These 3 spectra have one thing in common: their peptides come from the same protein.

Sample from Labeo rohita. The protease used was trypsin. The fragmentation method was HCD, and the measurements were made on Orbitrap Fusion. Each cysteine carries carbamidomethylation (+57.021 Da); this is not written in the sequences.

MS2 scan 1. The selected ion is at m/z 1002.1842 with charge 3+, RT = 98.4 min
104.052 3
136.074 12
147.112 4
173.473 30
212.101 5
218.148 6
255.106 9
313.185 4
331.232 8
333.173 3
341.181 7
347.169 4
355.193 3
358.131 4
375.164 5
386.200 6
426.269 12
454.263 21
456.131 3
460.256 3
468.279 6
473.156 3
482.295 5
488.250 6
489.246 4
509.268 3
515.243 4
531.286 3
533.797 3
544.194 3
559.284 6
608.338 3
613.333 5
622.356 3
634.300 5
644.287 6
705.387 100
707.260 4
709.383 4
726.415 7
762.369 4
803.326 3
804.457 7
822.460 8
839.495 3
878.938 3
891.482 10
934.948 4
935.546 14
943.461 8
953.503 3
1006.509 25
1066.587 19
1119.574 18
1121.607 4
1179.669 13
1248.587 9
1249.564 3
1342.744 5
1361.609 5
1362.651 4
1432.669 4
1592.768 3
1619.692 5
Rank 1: LPSGVPASLLMLYADNNEIDSVPGGYLAK
Confidence: 0.99
Competing matches: none in contention
Explained peaks:
104.05 immonium M
136.07 immonium Y
147.11 y1
212.10 int(PGG)
218.15 y2
331.23 y3
341.18 int(PSGV)
355.19 b4
358.13 int(NNE)
375.16 int(PGGY)
426.27 a5
454.26 b5
473.16 int(DNNE)
482.30 int(PASLL)
488.25 int(PGGYL)
509.27 int(PSGVPA)
559.28 int(PGGYLA)
608.34 y6
613.33 int(PASLLM)
622.36 b7
705.39 y7
709.38 b8
804.46 y8
822.46 b9
891.48 y9
935.55 b10
1006.51 y10
1066.59 b11
1179.67 b12
1342.74 b13

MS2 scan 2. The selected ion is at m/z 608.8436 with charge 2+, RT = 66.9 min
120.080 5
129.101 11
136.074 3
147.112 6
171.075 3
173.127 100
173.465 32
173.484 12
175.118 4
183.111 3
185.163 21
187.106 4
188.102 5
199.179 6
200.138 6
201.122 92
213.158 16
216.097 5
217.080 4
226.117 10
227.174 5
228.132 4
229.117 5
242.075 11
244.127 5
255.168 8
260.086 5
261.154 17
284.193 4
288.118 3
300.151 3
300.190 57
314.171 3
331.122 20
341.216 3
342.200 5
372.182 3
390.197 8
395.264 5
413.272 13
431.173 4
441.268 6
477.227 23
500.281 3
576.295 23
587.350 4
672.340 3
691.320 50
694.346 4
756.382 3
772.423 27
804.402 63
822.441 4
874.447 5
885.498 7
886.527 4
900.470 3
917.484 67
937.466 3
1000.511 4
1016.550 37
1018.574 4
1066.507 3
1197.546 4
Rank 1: SLVLLDVSENK
Confidence: 0.99
Competing matches: none in contention
Explained peaks:
129.10 y1-H2O
147.11 y1
173.13 a2
183.11 b2-H2O
185.16 int(LV-CO)
187.11 int(VS)
199.18 int(LL-CO)
201.12 b2
213.16 int(LV)
217.08 int(SE)
227.17 int(LL)
229.12 int(LD)
244.13 y2-NH3
261.15 y2
300.19 b3
331.12 int(SEN)
342.20 int(LLD)
372.18 y3-H2O
390.20 y3
395.26 b4-H2O
413.27 b4
431.17 int(DVSE)
441.27 int(VLLD)
477.23 y4
576.30 y5
691.32 y6
804.40 y7
917.48 y8
1016.55 y9

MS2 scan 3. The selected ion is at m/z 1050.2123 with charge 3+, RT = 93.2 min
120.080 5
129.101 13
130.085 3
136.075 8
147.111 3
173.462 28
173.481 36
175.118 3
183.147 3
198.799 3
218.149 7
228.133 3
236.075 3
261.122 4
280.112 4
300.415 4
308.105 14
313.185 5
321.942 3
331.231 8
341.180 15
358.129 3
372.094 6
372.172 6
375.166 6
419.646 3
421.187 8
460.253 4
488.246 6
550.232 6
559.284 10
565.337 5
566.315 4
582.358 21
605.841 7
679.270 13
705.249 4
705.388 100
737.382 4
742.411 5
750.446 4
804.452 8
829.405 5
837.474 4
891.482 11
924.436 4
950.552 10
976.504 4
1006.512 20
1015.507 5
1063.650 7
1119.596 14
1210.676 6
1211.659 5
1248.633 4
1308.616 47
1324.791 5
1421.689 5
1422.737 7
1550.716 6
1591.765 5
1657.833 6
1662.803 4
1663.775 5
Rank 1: KLPSGVPASLLM(ox)LYADNNEIDSVPGGYLAK
Confidence: 0.99
Competing matches: none in contention
Explained peaks:
129.10 y1-H2O
130.09 y1-NH3
136.08 immonium Y
147.11 y1
218.15 y2
331.23 y3
341.18 int(PSGV)
375.17 int(PGGY)
488.25 int(PGGYL)
559.28 int(PGGYLA)
565.34 b6-NH3
582.36 b6
605.84 b12 2+
705.39 y7
750.45 b8
804.45 y8
837.47 b9
891.48 y9
950.55 b10
1006.51 y10
1015.51 b19 2+
1063.65 b11
1119.60 y11
1210.68 b12
1248.63 y12
1591.77 y15
1662.80 y16
Probable second peptide in the scan: CFIEEIPDETMIIGNYR (2+, m/z 1050.49): y1 175.12, b2 308.11, b3 421.19, b4 550.23, b5 679.27, y11 1308.62, y12 1421.69

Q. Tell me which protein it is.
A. Lumican (ROHU_026584, A0A498ML95).

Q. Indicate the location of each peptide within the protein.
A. SLVLLDVSENK (191-201), KLPSGVPASLLMLYADNNEIDSVPGGYLAK (204-233), LPSGVPASLLMLYADNNEIDSVPGGYLAK (205-233).

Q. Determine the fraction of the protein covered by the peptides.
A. The protein has 344 residues and they cover 41 of them (12%).